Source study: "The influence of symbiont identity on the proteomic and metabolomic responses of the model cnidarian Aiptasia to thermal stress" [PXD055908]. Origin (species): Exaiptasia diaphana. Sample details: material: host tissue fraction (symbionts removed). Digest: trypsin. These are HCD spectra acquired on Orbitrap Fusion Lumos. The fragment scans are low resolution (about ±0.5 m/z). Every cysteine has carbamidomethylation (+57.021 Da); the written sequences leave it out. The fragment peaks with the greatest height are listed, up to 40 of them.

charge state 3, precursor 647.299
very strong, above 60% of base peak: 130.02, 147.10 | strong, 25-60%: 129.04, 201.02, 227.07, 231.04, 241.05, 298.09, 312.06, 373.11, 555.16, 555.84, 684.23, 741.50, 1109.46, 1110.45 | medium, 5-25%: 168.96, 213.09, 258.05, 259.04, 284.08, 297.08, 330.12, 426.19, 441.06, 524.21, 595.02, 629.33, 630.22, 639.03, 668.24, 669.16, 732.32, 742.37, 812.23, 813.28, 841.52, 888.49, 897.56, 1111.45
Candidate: EEAEPAKEEEKPAEPEQ
Assignment confidence: strong
Mods: none
Formula: C81H126N20O35
Bond coverage: 5 of 16
Protein match: Failed axon connections protein (A0A913XQ18)
Organism: Exaiptasia diaphana
Neutral mass: 1938.875 Da
Residues whose order the peaks leave open: P5-E14, P15-E16
Explained peaks: y1 = 147.10; y3 = 373.11; y13++ = 741.50; y15++ = 841.52; b2 = 259.04; b3 = 330.12; b16++ = 897.56; y1-H2O = 129.04; y2-H2O = 258.05; y13-H2O++ = 732.32; b2-H2O = 241.05; b3-H2O = 312.06; b4-H2O = 441.06; b16-H2O++ = 888.49; a2 = 231.04